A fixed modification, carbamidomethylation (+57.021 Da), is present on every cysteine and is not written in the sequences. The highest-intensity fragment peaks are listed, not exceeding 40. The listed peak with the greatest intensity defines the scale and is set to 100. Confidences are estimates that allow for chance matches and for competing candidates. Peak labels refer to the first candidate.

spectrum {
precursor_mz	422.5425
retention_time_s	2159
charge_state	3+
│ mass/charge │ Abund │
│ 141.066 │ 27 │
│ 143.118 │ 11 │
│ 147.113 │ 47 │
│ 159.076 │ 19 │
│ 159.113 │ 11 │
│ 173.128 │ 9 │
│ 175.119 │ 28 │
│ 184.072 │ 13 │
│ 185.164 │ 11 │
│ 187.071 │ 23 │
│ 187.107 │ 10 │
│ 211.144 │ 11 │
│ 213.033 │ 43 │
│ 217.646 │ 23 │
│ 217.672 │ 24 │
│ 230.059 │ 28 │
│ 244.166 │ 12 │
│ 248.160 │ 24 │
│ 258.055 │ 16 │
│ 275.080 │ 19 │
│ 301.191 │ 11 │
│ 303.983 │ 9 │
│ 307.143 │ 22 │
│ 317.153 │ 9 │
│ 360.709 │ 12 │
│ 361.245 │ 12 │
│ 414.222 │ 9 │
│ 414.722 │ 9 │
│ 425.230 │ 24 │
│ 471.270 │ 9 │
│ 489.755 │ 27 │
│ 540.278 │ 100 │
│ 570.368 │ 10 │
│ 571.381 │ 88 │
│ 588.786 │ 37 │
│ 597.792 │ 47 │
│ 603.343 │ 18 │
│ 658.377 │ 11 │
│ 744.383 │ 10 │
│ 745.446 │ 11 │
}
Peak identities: 175.12 = y_1 | 360.71 = y_5²⁺ | 425.23 = y_6²⁺ | 489.76 = y_7²⁺ | 540.28 = y_8²⁺ | 597.79 = y_9²⁺ | 187.07 = b_2 | 588.79 = y_9-H2O²⁺ | 159.08 = a_2
Interpretation: ADTEEFIRER (prob. 99%)
Mods: none
Elemental formula: C53H84N16O20
Theoretical neutral mass: 1264.6048 Da
Mass error: +0.7 ppm
Bond coverage: 6 of 9

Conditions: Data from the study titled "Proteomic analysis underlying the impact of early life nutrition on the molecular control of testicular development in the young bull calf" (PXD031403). Organism(s): Bos taurus. Experimental condition: material: testes parenchyma. The proteins were cleaved with trypsin. The instrument in this experiment was Q Exactive; ions were fragmented by HCD.